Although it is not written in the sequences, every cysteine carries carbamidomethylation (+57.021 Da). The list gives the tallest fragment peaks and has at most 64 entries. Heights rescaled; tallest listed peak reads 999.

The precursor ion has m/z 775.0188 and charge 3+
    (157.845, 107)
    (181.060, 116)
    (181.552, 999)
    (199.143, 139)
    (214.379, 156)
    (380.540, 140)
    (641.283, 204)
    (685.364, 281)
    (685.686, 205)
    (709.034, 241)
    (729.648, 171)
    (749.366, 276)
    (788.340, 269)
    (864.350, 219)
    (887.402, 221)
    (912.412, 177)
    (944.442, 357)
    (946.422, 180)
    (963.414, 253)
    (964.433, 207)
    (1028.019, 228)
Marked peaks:
y(5) 641.283
y(6) 788.340
y(7) 887.402
y(8) 944.442
b(8) 864.350
b(9) 963.414
Proposed peptide: WGEAGAEYVVESTGVFTTM[Dioxidation]EK - 35%; else something unlisted - 65%
Observed mass: 2322.035 Da

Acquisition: Biological source: Mus musculus. Immortalized mouse bone-marrow-derived macrophages were stimulated with hexa-acylated Kdo2-lipid A or tetra-acylated lipid IVa extracellularly, by transfection, or by Pam3CSK4 priming followed by transfection (non-canonical inflammasome stimulation), and profiled by label-free proteomics. These runs are a pilot comparing acyloxyacyl hydrolase (AOAH) knockout and wild-type macrophages under double stimulation with Kdo2-lipid A. Experimental condition: strain: immortalized bone-marrow-derived macrophages (iBMDM); material: cells; genotype: AOAH knockout; treatment: Pam3CSK4 priming then transfected Kdo2-lipid A (double stimulation); time: 6 h priming then 24 h transfection. The enzyme used for digestion was trypsin. Setup: LTQ Orbitrap Elite, HCD.